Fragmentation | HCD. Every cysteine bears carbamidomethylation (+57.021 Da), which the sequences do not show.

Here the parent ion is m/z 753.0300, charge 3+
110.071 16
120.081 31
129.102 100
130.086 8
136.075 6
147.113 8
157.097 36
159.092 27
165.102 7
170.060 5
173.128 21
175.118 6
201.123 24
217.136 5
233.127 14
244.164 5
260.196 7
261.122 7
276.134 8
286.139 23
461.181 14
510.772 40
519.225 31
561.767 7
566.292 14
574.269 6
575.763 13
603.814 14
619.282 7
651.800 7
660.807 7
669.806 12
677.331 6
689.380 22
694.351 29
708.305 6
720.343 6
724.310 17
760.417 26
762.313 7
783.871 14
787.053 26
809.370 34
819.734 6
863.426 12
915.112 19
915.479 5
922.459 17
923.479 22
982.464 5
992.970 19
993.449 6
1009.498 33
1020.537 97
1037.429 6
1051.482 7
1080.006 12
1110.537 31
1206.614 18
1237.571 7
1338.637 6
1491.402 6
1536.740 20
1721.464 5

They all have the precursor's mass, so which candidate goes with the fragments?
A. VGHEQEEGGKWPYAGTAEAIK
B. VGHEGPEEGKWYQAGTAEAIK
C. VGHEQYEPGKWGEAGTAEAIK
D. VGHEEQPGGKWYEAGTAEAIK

A
b and y ions that find a matching peak: 15 for A, 6 for B, 7 for C and 6 for D.

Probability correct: 90%
Interpreted peaks:
a2+ 129.102
y10+ 1020.537
y10++ 510.772
b2+ 157.097
imm(W) 159.092
y8+ 760.417
y7+ 689.380
y9+ 923.479
y11+ 1206.614
imm(H) 110.071
y11++ 603.814
int PY-CO 233.127
y1+ 147.113
b5++ 276.134
y1-NH3+ 130.086
b11++ 619.282
b10+ 1051.482
b11+ 1237.571
int PY 261.122
y2+ 260.196
imm(Y) 136.075
y18++ 982.464